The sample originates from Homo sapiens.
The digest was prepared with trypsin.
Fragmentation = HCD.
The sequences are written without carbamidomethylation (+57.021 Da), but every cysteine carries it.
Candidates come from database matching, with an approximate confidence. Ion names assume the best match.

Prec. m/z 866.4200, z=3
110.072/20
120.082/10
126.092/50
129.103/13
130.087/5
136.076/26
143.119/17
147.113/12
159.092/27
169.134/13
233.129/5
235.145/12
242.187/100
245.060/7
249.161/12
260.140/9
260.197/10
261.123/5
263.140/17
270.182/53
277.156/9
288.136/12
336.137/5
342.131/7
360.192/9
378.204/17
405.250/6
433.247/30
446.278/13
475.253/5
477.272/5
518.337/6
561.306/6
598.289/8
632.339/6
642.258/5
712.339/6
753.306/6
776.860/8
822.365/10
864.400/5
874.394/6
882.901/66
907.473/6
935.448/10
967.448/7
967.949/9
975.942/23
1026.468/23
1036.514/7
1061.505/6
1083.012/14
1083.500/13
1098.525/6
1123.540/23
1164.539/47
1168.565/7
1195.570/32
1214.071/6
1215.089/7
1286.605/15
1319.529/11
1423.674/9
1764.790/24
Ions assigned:
y1: 147.11
y2: 260.20
y3: 446.28
y4: 561.31
y5: 632.34
y7: 907.47
y8: 1036.51
y9: 1123.54
y10: 1286.61
y11: 1423.67
y11(2+): 712.34
y12(2+): 776.86
y14: 1764.79
y14(2+): 882.90
y15(2+): 975.94
y16(2+): 1026.47
y17(2+): 1083.01
y18(2+): 1164.54
y19(2+): 1214.07
b2: 270.18
b3: 433.25
y1-H2O: 129.10
y1-NH3: 130.09
y14-NH3(2+): 874.39
a1: 143.12
a2: 242.19
a3: 405.25
int. VY-CO: 235.15
int. YI-CO: 249.16
int. TW-CO: 260.14
int. VY: 263.14
int. YI: 277.16
int. TW: 288.14
int. PDE: 342.13
int. YIT-H2O: 360.19
int. YIT: 378.20
int. VYIT: 477.27
int. PDEHY: 642.26
imm(H): 110.07
imm(F): 120.08
imm(Y): 136.08
imm(W): 159.09
Best match: [+42.0106]-KVYITWPDEHYSEFQADWLK
Probability: 0.55
Also possible: K[+42.0106]VYITWPDEHYSEFQADWLK, probability 0.45
From protein: Gamma-butyrobetaine dioxygenase (BBOX1, O75936)
Protein's organism: Homo sapiens